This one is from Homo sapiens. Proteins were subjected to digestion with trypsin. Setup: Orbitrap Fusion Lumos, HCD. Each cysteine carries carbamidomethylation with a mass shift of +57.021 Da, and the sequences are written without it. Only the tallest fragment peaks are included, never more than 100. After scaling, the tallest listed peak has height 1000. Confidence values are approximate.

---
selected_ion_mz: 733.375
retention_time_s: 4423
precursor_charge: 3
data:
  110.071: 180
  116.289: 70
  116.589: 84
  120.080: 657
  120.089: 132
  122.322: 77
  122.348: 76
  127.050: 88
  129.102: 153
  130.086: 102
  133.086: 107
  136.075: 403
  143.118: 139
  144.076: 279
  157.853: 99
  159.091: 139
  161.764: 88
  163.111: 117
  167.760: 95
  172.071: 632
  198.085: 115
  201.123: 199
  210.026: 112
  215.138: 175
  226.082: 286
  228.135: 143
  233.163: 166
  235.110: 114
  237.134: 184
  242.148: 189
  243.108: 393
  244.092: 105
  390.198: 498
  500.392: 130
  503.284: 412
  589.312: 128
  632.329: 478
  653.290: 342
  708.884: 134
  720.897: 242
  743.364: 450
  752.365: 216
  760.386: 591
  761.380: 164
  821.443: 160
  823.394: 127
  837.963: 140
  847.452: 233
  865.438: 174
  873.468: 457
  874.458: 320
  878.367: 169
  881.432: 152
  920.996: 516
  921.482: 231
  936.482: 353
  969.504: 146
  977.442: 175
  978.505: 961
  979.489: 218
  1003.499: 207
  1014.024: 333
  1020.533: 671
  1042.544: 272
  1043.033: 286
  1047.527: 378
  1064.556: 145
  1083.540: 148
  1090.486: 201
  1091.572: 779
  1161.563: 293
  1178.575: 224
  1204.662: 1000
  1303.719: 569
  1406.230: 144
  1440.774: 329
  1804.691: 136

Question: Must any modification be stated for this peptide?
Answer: Nope.

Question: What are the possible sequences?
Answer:
* NGADSEALHVLAFLQELNEK - 99%

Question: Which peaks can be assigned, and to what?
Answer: [(110.07, "H immonium"), (120.08, "F immonium"), (129.10, "y1-H2O+"), (130.09, "y1-NH3+"), (144.08, "a2+"), (172.07, "b2+"), (226.08, "b3-NH3+"), (228.14, "int(LN)"), (237.13, "int(HV)"), (242.15, "int(LQ)"), (243.11, "b3+"), (244.09, "int(NE)"), (390.20, "y3+"), (503.28, "y4+"), (632.33, "y5+"), (720.90, "y12++"), (743.36, "y6-NH3+"), (760.39, "y6+"), (873.47, "y7+"), (878.37, "b9-NH3+"), (921.00, "y16++"), (969.50, "y17-H2O++"), (977.44, "b10-NH3+"), (978.51, "y17++"), (1003.50, "y8-NH3+"), (1014.02, "y18++"), (1020.53, "y8+"), (1042.54, "y19++"), (1091.57, "y9+"), (1161.56, "b12-NH3+"), (1178.58, "b12+"), (1204.66, "y10+"), (1303.72, "y11+"), (1440.77, "y12+")]

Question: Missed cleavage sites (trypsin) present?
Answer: Missed sites: 0.

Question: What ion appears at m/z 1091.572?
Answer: m/z 1091.572 is y9+: the last 9 residues (AFLQELNEK), charge 1+.

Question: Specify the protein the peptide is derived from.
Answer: Interferon-induced protein with tetratricopeptide repeats 2 (IFIT2, P09913), residues 426 to 445.